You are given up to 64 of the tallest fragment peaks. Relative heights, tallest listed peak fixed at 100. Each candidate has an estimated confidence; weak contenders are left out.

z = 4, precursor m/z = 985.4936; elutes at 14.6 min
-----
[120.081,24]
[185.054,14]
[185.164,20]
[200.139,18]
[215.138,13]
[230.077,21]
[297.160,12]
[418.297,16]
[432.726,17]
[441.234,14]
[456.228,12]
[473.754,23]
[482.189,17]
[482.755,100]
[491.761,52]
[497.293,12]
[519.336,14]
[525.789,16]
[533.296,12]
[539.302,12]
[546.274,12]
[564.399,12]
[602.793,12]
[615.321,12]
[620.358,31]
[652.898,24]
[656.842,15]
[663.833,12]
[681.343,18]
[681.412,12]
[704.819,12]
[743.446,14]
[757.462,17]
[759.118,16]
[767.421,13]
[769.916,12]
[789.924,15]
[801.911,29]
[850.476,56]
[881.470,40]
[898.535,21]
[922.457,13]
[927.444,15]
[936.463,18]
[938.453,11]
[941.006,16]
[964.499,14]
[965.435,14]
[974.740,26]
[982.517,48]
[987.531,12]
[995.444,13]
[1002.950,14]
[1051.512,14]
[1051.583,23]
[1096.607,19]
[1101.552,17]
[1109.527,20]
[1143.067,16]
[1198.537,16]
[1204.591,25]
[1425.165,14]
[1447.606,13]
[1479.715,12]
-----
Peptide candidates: {"[+304.2071]-SLDFNTLVDNISVDPETGDLWVGC[+57.0215]HPNGMK[+304.2071]": 0.90}
Modifications: a TMTpro tag on the N-terminus, carbamidomethylation on C24 and a TMTpro tag on K30; Share of listed intensity explained: 26%; Bond coverage: 10 of 29; Observed mass: 3937.945 Da; Order taken from the database: S1-D3, L7-D14, P15-E16, T17-D19, L20-V22, G23-C24, P26-K30
Annotated peaks:
-----
[120.081,24] "imm F"
[185.054,14] "none"
[185.164,20] "none"
[200.139,18] "none"
[215.138,13] "none"
[230.077,21] "none"
[297.160,12] "none"
[418.297,16] "none"
[432.726,17] "none"
[441.234,14] "none"
[456.228,12] "none"
[473.754,23] "none"
[482.189,17] "none"
[482.755,100] "none"
[491.761,52] "none"
[497.293,12] "none"
[519.336,14] "none"
[525.789,16] "none"
[533.296,12] "none"
[539.302,12] "none"
[546.274,12] "none"
[564.399,12] "none"
[602.793,12] "y8++"
[615.321,12] "none"
[620.358,31] "b3"
[652.898,24] "none"
[656.842,15] "none"
[663.833,12] "none"
[681.343,18] "none"
[681.412,12] "none"
[704.819,12] "none"
[743.446,14] "none"
[757.462,17] "none"
[759.118,16] "none"
[767.421,13] "b4"
[769.916,12] "none"
[789.924,15] "none"
[801.911,29] "y11++"
[850.476,56] "y5"
[881.470,40] "b5"
[898.535,21] "none"
[922.457,13] "none"
[927.444,15] "none"
[936.463,18] "none"
[938.453,11] "y14++"
[941.006,16] "none"
[964.499,14] "b6-H2O"
[965.435,14] "none"
[974.740,26] "none"
[982.517,48] "b6"
[987.531,12] "y6"
[995.444,13] "none"
[1002.950,14] "none"
[1051.512,14] "y16++"
[1051.583,23] "none"
[1096.607,19] "none"
[1101.552,17] "none"
[1109.527,20] "none"
[1143.067,16] "none"
[1198.537,16] "none"
[1204.591,25] "y8"
[1425.165,14] "none"
[1447.606,13] "none"
[1479.715,12] "none"
-----

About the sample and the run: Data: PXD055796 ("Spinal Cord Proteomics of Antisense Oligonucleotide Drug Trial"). The sample originates from Homo sapiens. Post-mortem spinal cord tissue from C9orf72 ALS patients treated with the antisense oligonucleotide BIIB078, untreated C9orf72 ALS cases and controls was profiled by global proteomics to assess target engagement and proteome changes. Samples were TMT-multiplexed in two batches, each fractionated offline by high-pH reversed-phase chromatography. Experimental condition: run type: fraction series; material: spinal cord tissue; extract: high-pH reversed-phase peptide fraction; fraction: 87. The protein sample was treated with trypsin for digestion. Instrument = Orbitrap Astral; fragmentation = HCD.